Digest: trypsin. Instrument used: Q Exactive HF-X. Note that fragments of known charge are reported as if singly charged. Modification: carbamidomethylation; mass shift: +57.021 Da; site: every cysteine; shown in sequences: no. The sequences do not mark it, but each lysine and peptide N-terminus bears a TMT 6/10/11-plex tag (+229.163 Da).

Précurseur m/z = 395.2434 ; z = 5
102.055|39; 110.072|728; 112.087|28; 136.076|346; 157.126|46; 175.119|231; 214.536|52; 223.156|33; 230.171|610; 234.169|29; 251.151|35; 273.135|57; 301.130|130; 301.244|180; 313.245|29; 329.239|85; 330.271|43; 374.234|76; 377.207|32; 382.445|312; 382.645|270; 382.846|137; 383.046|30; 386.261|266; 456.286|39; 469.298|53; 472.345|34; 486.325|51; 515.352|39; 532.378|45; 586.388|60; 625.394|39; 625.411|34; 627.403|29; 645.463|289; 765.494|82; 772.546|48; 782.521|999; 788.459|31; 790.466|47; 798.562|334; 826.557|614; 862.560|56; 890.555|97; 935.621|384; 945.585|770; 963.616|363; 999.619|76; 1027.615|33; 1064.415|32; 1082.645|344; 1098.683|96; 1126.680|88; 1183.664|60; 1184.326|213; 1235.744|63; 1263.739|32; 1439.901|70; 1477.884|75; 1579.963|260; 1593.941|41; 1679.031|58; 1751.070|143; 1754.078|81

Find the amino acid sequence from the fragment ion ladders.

Precursor at m/z 395.2434 and 5+, hence neutral mass 1971.181 Da.

y ladder, read from the C-terminal end, beginning with water plus a proton (19.018):
y1 175.119: +156.101 = R
y2 532.378: +357.259 = K(+229.16)
y3 645.463: +113.085 = L/I
y4 782.521: +137.058 = H
y5 945.585: +163.064 = Y
y6 1082.645: +137.060 = H
y7 1439.901: +357.256 = K(+229.16)
Step from the final y ion to the whole peptide (MH+): 532.29 = tentatively M(+15.99) + R, after taking off the terminal +229.16, order unknown

b ions in order from the N-terminus, measured from a proton (1.007):
b1 329.239: +328.232 = V with the terminal +229.16
b2 386.261: +57.022 = G
b4 890.555: +504.294 = tentatively K(+229.16) + M(+15.99), order unknown
b5 1027.615: +137.060 = H

The complement of y 1439.901 lies 147.03 from b 386.261: M(+15.99)

The peptide matched here is VGM[Oxidation]KHYHLKR; its mass is calculated as 1971.181 Da. The steps do not tell L from I, so the letters chosen there are not shown by the ladders.

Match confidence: confident
Peak identities: 110.072 (H immonium), 112.087 (R-NH3 immonium), 136.076 (Y immonium), 175.119 (y1+), 223.156 (int. HL-CO), 230.171 (whole tag), 251.151 (int. HL), 273.135 (int. HY-CO), 301.130 (int. HY), 301.244 (a1+), 329.239 (b1+), 382.445 (precursor-CH4SO^5), 382.645 (precursor-CH4SO^5 M+1), 382.846 (precursor-CH4SO^5 M+2), 383.046 (precursor-CH4SO^5 M+3), 386.261 (b2+), 469.298 (b3-CH4SO+), 515.352 (y2-NH3+), 532.378 (y2+), 645.463 (y3+), 765.494 (y4-NH3+), 782.521 (y4+), 826.557 (b4-CH4SO+), 862.560 (a4+), 890.555 (b4+), 945.585 (y5+), 963.616 (b5-CH4SO+), 999.619 (a5+), 1027.615 (b5+), 1082.645 (y6+), 1126.680 (b6-CH4SO+), 1263.739 (b7-CH4SO+), 1439.901 (y7+), 1579.963 (y9-CH4SO+)